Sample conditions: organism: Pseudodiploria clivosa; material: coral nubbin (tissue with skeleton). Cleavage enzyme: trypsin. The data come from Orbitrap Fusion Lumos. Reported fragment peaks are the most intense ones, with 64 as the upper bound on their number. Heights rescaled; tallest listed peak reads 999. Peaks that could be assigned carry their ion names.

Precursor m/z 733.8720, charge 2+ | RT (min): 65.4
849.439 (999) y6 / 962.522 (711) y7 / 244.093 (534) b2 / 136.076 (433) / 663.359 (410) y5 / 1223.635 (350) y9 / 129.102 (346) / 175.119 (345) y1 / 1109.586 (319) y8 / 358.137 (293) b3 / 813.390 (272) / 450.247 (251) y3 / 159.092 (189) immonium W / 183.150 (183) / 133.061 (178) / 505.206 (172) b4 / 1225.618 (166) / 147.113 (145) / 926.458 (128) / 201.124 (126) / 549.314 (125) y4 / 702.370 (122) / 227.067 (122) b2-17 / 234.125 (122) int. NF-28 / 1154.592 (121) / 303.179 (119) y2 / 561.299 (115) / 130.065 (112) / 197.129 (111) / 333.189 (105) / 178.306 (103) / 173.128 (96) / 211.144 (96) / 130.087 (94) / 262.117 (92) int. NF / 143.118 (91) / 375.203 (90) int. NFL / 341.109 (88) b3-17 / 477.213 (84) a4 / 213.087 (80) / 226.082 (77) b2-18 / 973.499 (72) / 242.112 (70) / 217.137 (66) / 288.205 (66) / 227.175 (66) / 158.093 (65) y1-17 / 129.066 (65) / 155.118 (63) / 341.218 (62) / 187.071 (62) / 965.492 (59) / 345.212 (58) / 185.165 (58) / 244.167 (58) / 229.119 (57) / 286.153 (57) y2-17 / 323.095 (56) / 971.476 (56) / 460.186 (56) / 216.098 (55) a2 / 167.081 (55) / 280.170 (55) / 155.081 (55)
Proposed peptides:
#1 DQNFLWNVFQR, 0.90
Theoretical neutral mass: 1465.7102 Da; Mass error: +13.1 ppm; Intensity explained: 56%; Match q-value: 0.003; Observed mass: 1465.729 Da; Termini: one end was not made by the enzyme; Residues whose order the peaks leave open: D1-Q2